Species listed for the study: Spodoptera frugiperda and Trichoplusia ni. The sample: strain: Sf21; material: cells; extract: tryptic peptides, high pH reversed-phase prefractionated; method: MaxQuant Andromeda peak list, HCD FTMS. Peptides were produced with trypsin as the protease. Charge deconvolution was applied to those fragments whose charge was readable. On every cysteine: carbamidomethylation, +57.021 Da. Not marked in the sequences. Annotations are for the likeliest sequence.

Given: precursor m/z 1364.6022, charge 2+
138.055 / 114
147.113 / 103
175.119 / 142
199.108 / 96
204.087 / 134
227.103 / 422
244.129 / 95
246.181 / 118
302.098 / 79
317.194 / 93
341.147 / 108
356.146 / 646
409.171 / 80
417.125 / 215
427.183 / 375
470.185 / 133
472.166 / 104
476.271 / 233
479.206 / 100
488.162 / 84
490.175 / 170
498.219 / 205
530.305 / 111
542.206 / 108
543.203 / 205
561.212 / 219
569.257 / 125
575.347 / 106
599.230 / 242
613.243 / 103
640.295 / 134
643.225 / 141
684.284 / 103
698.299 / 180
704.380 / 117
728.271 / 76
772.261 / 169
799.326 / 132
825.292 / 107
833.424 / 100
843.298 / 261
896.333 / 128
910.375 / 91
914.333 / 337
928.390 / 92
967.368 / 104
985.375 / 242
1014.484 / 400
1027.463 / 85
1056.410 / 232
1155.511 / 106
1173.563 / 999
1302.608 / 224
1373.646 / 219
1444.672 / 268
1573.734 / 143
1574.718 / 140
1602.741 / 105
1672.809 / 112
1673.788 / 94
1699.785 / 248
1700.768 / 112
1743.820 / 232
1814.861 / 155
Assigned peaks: 147.113 [y1 +K] | 246.181 [y2 +V] | 476.271 [y4 +TE] | 575.347 [y5 +V] | 704.380 [y6 +E] | 833.424 [y7 +E] | 1173.563 [y10 +PNE] | 1302.608 [y11 +E] | 1373.646 [y12 +A] | 1444.672 [y13 +A] | 1573.734 [y14 +E] | 1672.809 [y15 +V] | 1743.820 [y16 +A] | 1814.861 [y17 +A] | 302.098 [b3 +N[Deamidated]GE] | 417.125 [b4 +D] | 643.225 [b6 +PE] | 772.261 [b7 +E] | 843.298 [b8 +A] | 914.333 [b9 +A] | 985.375 [b10 +A] | 1056.410 [b11 +A] | 825.292 [b8-H2O] | 896.333 [b9-H2O] | 967.368 [b10-H2O] | 199.108 [int(PE-CO)] | 227.103 [int(PE)] | 341.147 [int(EPN)] | 356.146 [int(PEE)] | 427.183 [int(PEEA)] | 470.185 [int(EPNE)] | 498.219 [int(PEEAA)] | 569.257 [int(PEEAAA)] | 599.230 [int(PNEEE)] | 698.299 [int(PNEEEV)]
Shortlist:
1) N[Deamidated]GEDPEEAAAAVEAAEPNEEEVTEVK (high)
Mods: deamidation on N1 | Theoretical neutral mass: 2727.1883 Da | Share of listed intensity explained: 67% | Backbone bonds with an ion: 19 of 25 | Residues whose order the peaks leave open: N1-E3, P5-E6, P17-E19, T23-E24